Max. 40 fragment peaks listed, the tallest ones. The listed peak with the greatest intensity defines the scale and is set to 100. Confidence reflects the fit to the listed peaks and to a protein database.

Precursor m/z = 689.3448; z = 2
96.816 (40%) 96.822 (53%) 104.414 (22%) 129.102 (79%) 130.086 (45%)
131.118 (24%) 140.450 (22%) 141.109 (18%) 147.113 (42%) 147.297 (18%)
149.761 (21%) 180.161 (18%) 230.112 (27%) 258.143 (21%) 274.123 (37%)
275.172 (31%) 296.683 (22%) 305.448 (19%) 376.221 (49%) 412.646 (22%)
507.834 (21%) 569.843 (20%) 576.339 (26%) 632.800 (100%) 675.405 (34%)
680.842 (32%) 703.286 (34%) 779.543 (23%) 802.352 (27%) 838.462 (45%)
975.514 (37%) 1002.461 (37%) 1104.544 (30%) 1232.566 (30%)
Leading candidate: IC[Carbamidomethyl]EHYVTVTQK
P(correct): 0.99
Theoretical neutral mass: 1376.6758 Da
Precursor error: -0.6 ppm
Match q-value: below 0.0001
Source protein: 2-dehydro-3-deoxyphosphooctonate aldolase (kdsA, Q8XDE7)
Protein positions: 37-47
Residues whose order the peaks leave open: T7-V8
Peak identities: y1 147.113, y2 275.172, y3 376.221, y5 576.339, y6 675.405, y7 838.462, y8 975.514, y10²⁺ 632.800, b2 274.123, b5 703.286, b6 802.352, b8 1002.461, y1-H2O 129.102, y1-NH3 130.086, y2-NH3 258.143, p-NH3²⁺ 680.842, int. TQ 230.112

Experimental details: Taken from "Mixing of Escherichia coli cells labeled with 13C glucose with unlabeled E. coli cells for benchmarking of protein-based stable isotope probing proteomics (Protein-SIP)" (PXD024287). The sample was obtained from Escherichia coli. Sample details: strain: K-12; material: cell pellet; medium: M9 minimal medium with glucose. Enzyme: trypsin. Measured on Q Exactive Plus (HCD).